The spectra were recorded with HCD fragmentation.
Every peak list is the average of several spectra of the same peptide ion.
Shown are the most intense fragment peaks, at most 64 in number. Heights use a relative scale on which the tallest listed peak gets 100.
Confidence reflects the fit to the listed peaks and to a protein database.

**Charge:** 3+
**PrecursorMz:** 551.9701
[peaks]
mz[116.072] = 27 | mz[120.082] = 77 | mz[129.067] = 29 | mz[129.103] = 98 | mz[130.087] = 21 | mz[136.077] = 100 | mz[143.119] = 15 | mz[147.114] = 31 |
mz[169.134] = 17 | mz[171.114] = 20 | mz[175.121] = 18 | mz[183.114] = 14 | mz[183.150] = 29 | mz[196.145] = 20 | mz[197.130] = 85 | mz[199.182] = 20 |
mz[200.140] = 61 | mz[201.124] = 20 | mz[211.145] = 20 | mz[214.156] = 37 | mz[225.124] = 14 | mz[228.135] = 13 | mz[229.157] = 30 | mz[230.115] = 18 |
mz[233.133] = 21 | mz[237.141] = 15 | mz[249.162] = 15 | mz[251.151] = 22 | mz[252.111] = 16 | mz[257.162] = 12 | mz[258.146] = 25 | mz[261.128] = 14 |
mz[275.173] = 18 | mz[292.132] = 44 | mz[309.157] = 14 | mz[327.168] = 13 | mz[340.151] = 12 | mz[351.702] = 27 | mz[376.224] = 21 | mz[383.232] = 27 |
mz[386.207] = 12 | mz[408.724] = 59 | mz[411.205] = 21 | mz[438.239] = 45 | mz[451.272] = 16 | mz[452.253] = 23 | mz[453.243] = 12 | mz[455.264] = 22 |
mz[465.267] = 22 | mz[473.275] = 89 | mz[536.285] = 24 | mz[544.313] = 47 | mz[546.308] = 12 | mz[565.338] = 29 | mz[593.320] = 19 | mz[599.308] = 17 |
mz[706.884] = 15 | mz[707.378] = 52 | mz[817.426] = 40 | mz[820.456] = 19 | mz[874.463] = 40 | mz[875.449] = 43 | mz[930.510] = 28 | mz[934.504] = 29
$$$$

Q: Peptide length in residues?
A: 14 residues in total.

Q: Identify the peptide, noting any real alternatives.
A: QIDLLHNLYAPTQK
Reliability: very high
Close rivals: n/a

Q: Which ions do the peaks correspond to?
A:
- Imm-Y, 136.08
- y1-H2O, 129.10
- y4, 473.28
- b7-H2O²⁺, 408.72
- y6, 707.38
- y5, 544.31
- b7-NH3, 817.43
- a2, 214.16
- y1, 147.11
- b5-H2O, 565.34
- y8, 934.50
- b8-NH3, 930.51
- b6-H2O²⁺, 351.70
- y2-NH3, 258.15
- y9²⁺, 536.29
- b4-H2O, 452.25
- internal-LH, 251.15
- b8-H2O²⁺, 465.27
- y4-H2O, 455.26
- y1-NH3, 130.09
- y3, 376.22
- y7, 820.46
- internal-TQ, 230.12
- y2, 275.17
- internal-HN, 252.11
- y4²⁺, 237.14
- y12²⁺, 706.88
- b2-NH3, 225.12
- internal-PTQ-H2O, 309.16
- y4-H2O²⁺, 228.14
- internal-PTQ, 327.17
- y2-H2O, 257.16
- b3-NH3, 340.15

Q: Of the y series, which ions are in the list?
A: y1, y2, y3, y4, y5, y6, y7, y8, y9 and y12.